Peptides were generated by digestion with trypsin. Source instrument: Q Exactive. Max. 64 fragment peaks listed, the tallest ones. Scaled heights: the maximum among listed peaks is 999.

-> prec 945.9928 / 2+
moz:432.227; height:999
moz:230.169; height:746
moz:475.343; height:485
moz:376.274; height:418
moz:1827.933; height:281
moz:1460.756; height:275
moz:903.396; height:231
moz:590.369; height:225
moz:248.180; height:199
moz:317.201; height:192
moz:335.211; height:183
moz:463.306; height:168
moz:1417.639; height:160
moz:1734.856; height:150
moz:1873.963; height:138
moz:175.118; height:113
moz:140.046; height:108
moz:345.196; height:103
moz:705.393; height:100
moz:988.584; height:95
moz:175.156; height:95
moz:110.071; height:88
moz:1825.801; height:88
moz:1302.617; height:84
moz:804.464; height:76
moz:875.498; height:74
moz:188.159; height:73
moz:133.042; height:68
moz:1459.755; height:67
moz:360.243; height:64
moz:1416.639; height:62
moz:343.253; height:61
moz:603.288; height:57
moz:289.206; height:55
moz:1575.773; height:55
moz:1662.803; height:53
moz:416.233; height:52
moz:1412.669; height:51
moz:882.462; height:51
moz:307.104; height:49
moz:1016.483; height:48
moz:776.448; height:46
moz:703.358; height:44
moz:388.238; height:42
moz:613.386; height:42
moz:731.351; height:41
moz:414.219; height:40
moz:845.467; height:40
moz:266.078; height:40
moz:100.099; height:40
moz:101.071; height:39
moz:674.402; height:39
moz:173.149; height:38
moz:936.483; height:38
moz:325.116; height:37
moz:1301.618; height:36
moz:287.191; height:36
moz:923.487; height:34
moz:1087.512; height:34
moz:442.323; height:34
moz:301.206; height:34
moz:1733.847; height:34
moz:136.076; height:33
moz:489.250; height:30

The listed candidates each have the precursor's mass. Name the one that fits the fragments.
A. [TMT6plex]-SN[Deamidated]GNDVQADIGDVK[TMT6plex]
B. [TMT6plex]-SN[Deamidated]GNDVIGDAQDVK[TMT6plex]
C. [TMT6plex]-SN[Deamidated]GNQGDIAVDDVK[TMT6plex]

Answer: C
Ion types: b and y; matched: 12 for A, 10 for B and 18 for C.

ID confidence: near certain, 99%
Annotation:
101.071	imm Q
230.169	whole tag
289.206	a1
317.201	b1
376.274	y1
414.219	b2-H2O
432.227	b2
475.343	y2
489.250	b3
590.369	y3
603.288	b4
703.358	a5
705.393	y4
731.351	b5
804.464	y5
875.498	y6
903.396	b7
988.584	y7
1016.483	b8
1087.512	b9
1301.618	b11
1416.639	b12
1459.755	y12